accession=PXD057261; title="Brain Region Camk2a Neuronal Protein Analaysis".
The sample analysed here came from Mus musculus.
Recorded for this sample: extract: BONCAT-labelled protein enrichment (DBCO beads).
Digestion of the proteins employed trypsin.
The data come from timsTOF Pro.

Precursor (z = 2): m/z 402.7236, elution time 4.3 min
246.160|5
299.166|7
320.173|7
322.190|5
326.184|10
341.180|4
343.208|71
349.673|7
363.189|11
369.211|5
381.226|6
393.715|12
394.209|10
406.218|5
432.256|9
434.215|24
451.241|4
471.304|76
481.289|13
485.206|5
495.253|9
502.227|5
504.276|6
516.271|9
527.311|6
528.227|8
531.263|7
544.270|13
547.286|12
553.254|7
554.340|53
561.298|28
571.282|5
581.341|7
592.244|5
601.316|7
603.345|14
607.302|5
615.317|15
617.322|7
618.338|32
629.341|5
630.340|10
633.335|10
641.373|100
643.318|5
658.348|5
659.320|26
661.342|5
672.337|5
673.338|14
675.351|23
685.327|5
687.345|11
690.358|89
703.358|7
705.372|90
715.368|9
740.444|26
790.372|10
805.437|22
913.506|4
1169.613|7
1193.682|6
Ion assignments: y2 +AR = 246.160, y3 +P = 343.208, y4 +K = 471.304, y5 +M[+15.9949] = 618.338, y6 +S = 705.372, b6 = 630.340, y3-NH3 = 326.184, y5-CH4SO = 554.340, y5-NH3 = 601.316, y6-CH4SO = 641.373, precursor-H2O++ = 393.715, precursor-NH3++ = 394.209
Possible peptides:
1. VSM[+15.9949]KPAR | 0.99
Mods: oxidation on M3
Molecular formula: C33H61N11O10S
Precursor error: +0.4 ppm
Intensity explained: 45%
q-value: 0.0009
Taxon: Mus musculus
Precursor neutral mass: 803.433 Da
Residues the ladder does not order: none